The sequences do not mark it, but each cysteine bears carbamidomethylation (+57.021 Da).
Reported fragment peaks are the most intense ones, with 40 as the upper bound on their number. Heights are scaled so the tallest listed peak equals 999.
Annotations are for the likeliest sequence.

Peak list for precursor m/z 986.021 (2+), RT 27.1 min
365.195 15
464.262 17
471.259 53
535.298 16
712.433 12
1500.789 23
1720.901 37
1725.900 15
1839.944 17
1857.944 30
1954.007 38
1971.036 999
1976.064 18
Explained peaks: 471.26 y4, 712.43 y6, 1720.90 y15, 1857.94 y16, 365.20 b3, 464.26 b4, 535.30 b5, 1500.79 b13, 1725.90 b15, 1839.94 b16, 1971.04 parent
Proposed peptide: IHNVAGVCHRDLKPQNL (0.99)
Elemental formula: C84H139N29O24S
Monoisotopic mass: 1970.0268 Da
Cleavages seen: 9 of 16
Measured neutral mass: 1970.027 Da

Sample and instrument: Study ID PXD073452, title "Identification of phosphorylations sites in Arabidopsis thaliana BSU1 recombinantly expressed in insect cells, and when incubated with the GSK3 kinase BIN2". The specimen is from Arabidopsis thaliana. Protein digestion was performed with chymotrypsin.